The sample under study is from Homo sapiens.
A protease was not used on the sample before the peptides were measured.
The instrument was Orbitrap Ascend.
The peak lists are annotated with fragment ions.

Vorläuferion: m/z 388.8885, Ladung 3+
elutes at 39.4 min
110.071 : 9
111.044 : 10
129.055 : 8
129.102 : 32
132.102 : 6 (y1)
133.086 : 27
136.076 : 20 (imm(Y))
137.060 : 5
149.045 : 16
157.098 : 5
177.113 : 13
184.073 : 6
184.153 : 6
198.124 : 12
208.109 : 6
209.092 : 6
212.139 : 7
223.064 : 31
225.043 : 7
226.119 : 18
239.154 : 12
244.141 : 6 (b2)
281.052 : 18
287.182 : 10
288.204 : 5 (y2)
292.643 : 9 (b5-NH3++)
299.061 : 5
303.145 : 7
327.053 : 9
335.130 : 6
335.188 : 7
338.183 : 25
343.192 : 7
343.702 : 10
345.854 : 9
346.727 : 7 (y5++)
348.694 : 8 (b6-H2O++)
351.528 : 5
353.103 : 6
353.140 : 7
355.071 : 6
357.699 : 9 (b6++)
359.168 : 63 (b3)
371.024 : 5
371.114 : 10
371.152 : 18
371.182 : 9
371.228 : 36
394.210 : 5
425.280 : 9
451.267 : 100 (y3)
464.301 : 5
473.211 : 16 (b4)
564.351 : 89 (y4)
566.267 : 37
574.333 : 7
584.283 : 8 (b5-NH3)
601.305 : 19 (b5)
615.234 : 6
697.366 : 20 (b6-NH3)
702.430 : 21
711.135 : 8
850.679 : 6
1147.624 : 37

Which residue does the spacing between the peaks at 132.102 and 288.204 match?
Between the peaks lies a gap of 156.102, matching arginine (R), for which the residue mass is 156.101.

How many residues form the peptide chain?
Residue count: 9.

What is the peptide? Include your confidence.
RSDNKLYRL
How sure: 0.99
Alternatives: -